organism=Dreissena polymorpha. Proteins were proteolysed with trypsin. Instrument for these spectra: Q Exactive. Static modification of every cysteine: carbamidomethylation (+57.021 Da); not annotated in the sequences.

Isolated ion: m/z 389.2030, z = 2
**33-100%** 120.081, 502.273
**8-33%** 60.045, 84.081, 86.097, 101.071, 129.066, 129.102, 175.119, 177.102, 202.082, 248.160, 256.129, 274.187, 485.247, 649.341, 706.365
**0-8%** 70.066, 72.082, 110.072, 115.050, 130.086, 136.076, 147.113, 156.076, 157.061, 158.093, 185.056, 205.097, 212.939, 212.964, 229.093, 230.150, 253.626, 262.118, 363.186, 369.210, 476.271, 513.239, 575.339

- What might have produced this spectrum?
  AGFNNVR
Assignment confidence: 0.98

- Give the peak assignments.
  V immonium: 72.082
a2: 101.071
F immonium: 120.081
b2: 129.066
y1-NH3: 158.093
y1: 175.119
internal-GF-CO: 177.102
internal-GF: 205.097
internal-NN: 229.093
internal-FN: 262.118
y2: 274.187
y4-NH3: 485.247
y4: 502.273
y5: 649.341
y6: 706.365

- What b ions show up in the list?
  b2.

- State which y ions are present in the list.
  y1, y2, y4, y5 and y6.

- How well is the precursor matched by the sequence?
  Calc. m/z 389.2037, error -1.9 ppm.